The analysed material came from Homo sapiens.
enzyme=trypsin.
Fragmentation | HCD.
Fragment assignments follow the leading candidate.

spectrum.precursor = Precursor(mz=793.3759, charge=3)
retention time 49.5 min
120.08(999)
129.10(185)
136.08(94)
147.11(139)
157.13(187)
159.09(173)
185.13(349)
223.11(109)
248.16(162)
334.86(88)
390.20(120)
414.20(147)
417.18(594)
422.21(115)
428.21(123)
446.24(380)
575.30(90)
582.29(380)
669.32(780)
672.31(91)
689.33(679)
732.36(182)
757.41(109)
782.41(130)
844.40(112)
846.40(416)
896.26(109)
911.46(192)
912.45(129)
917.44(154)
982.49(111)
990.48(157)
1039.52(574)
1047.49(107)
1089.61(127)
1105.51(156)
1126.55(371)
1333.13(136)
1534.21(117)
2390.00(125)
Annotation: y1+ = 147.11, y2+ = 248.16, y5+ = 582.29, y6+ = 669.32, y7+ = 782.41, y8+ = 911.46, y9+ = 982.49, y10+ = 1039.52, y11+ = 1126.55, b3+ = 446.24, b4+ = 575.30, b5+ = 689.33, b7++ = 422.21, b8+ = 990.48, b9+ = 1105.51, y1-H2O+ = 129.10, b5-NH3+ = 672.31, b15-H2O++ = 846.40, int PGFD = 417.18, imm F = 120.08, imm Y = 136.08
What it could be:
- (+42.01)-FQKENPGFDFSGAEISGNYTK (99%)
Mass error: +8.2 ppm
Backbone bonds with an ion: 15 of 20
Taxon: Homo sapiens
Measured neutral mass: 2377.106 Da
Order not fixed by the main ion series: F1-K3, P6-G7, G17-Y19